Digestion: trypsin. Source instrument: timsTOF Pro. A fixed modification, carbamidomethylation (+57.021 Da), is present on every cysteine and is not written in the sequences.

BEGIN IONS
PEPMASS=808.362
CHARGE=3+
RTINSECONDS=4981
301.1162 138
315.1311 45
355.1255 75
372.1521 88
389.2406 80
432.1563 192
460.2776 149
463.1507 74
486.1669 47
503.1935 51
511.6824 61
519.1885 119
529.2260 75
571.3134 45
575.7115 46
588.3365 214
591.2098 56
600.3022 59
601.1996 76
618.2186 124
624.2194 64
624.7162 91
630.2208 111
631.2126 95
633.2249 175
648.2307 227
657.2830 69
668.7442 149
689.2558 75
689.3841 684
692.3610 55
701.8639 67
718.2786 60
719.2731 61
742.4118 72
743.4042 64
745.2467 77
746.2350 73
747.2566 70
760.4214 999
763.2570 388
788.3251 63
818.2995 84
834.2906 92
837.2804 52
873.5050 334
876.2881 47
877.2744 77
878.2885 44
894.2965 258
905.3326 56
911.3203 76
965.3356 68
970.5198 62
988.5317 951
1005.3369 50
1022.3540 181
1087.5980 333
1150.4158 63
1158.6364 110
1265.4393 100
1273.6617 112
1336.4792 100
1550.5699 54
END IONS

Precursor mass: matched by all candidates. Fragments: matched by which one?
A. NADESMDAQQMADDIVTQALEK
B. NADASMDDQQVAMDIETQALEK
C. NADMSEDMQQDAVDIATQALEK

Answer: C, NADMSEDMQQDAVDIATQALEK. The matched b and y ions number 8 for A, 6 for B and 21 for C.

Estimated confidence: confident
Annotated peaks: {"b3": 301.1162, "QDA internal": 315.1311, "QQD internal": 372.1521, "y3": 389.2406, "b4": 432.1563, "y4": 460.2776, "DMSE internal": 463.1507, "DMQQ internal": 503.1935, "b5": 519.1885, "y5-NH3": 571.3134, "y5": 588.3365, "b6-H2O": 630.2208, "b6": 648.2307, "y6": 689.3841, "y13-H2O^2": 692.3610, "y7-H2O": 742.4118, "b7-H2O": 745.2467, "b7-NH3": 746.2350, "y7": 760.4214, "b7": 763.2570, "y8": 873.5050, "b8-H2O": 876.2881, "b8-NH3": 877.2744, "b8": 894.2965, "y9-H2O": 970.5198, "y9": 988.5317, "b9-NH3": 1005.3369, "b9": 1022.3540, "y10": 1087.5980, "b10": 1150.4158, "y11": 1158.6364, "b11": 1265.4393, "y12": 1273.6617, "b12": 1336.4792, "b14": 1550.5699}